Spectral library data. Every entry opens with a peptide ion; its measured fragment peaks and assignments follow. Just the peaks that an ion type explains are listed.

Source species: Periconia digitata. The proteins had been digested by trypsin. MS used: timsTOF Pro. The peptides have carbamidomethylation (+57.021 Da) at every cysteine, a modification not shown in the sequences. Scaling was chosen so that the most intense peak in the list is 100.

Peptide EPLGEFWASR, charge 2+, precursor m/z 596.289
262.146=14.0 <y2>
483.237=35.3 <y8++>
666.329=100.0 <y5>
795.379=77.7 <y6>
852.391=75.6 <y7>
965.475=18.5 <y8>
Est. probability: 0.99

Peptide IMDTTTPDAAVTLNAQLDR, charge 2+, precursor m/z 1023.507
544.241=1.5 <b5-H2O>
562.249=2.8 <b5>
645.285=10.0 <b6-H2O>
663.297=6.2 <b6>
692.365=1.3 <y13++>
716.363=4.2 <y6>
875.377=1.1 <b8>
901.447=1.3 <y17++>
930.498=5.8 <y8>
1029.559=2.6 <y9>
1100.592=2.9 <y10>
1116.524=1.7 <b11>
1383.716=9.6 <y13>
1484.758=2.4 <y14>
1686.853=1.9 <y16>
2046.007=100.0 <precursor>
Est. probability: 0.99

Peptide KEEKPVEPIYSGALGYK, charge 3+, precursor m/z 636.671
515.278=1.5 <b4>
551.304=3.0 <y5>
608.332=4.3 <y6>
630.666=1.7 <precursor-H2O+++>
695.366=8.9 <y7>
711.390=2.2 <b6>
812.441=1.3 <a7>
840.439=9.2 <b7>
858.430=15.4 <y8>
937.487=1.7 <b8>
971.506=1.5 <y9>
1022.579=3.8 <a9>
1050.591=5.6 <b9>
1068.566=16.1 <y10>
1213.634=4.1 <b10>
1428.720=1.0 <b13>
1779.910=2.9 <y16>
1907.996=100.0 <precursor>
Est. probability: 0.99

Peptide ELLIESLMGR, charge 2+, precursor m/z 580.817
243.131=2.7 <b2>
338.206=3.9 <b3-H2O>
356.214=4.8 <b3>
363.185=2.3 <y3>
451.288=4.4 <b4-H2O>
476.261=3.0 <y4>
563.292=30.8 <y5>
598.348=2.0 <b5>
667.352=6.2 <b6-H2O>
674.332=4.1 <y6-H2O>
685.358=1.6 <b6>
692.334=100.0 <y6>
805.422=56.7 <y7>
918.502=34.1 <y8>
Est. probability: 0.99